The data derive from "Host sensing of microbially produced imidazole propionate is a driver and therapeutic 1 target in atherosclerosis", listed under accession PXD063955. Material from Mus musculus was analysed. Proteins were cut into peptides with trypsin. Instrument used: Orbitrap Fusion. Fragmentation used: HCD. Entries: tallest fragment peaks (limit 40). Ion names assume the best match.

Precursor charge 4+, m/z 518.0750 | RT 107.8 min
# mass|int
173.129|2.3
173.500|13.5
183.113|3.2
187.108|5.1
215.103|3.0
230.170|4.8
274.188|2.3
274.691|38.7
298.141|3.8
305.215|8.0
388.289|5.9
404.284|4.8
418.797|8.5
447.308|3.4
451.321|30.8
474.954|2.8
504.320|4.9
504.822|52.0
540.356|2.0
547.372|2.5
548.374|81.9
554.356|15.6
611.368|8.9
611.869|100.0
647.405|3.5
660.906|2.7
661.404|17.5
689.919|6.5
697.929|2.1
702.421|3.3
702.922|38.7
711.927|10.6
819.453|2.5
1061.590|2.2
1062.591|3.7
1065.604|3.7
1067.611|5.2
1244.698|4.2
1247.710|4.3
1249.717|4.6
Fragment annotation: 451.321 -> y1+; 548.374 -> y2+; 274.691 -> y2++; 404.284 -> b1+; 418.797 -> b2++; 447.308 -> b3++; 504.822 -> b4++; 554.356 -> b5++; 611.869 -> b6++; 661.404 -> b7++; 711.927 -> b8++; 702.922 -> b8-H2O++; 187.108 -> DV-CO internal; 215.103 -> DV internal; 305.215 -> cleaved tag
Assignment: (tmtpro)-VK(tmtpro)GDVDVTVPK(tmtpro)
Probability correct: 90%
Other contenders: (tmtpro)-VK(tmtpro)GDVDVSLPK(tmtpro) (5%)
Formula: C75[13C]21H164N16[15N]6O26
Theoretical neutral mass: 2068.2714 Da
Intensity explained: 80%
Cleavages seen: 10 of 10
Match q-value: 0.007
Protein match: AHNAK nucleoprotein (Ahnak, E9Q616)
Organism: Mus musculus
Precursor neutral mass: 2068.271 Da